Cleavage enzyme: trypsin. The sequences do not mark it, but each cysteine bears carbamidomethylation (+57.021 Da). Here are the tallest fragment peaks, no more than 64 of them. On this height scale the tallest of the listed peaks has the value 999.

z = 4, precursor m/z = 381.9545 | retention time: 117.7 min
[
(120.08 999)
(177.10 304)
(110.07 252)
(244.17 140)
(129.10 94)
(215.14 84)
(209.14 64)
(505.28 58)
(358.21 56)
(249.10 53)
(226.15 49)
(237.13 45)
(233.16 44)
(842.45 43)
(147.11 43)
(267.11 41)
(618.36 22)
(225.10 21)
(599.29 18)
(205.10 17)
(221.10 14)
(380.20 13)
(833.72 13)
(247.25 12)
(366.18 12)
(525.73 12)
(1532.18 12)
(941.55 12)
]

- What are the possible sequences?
  GFLEHVSHLFNPK
Est. probability: 99%

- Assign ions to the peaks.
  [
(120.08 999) Imm-F
(177.10 304) a2
(110.07 252) Imm-H
(244.17 140) y2
(129.10 94) y1-H2O
(215.14 84) unknown
(209.14 64) internal HV-CO
(505.28 58) y4
(358.21 56) y3
(249.10 53) internal EH-H2O
(226.15 49) y2-H2O
(237.13 45) internal HV
(233.16 44) unknown
(842.45 43) y7
(147.11 43) y1
(267.11 41) internal EH
(618.36 22) y5
(225.10 21) internal SH
(599.29 18) unknown
(205.10 17) b2
(221.10 14) unknown
(380.20 13) unknown
(833.72 13) unknown
(247.25 12) unknown
(366.18 12) internal EHV
(525.73 12) unknown
(1532.18 12) unknown
(941.55 12) unknown
]

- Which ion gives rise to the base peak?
  m/z: 120.08 | Ion: Imm-F | Description: the immonium ion of phenylalanine

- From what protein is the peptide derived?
  Membrane protein insertase YidC (yidC, A0AAW8XHL2, Helicobacter pylori), residues 108 to 120.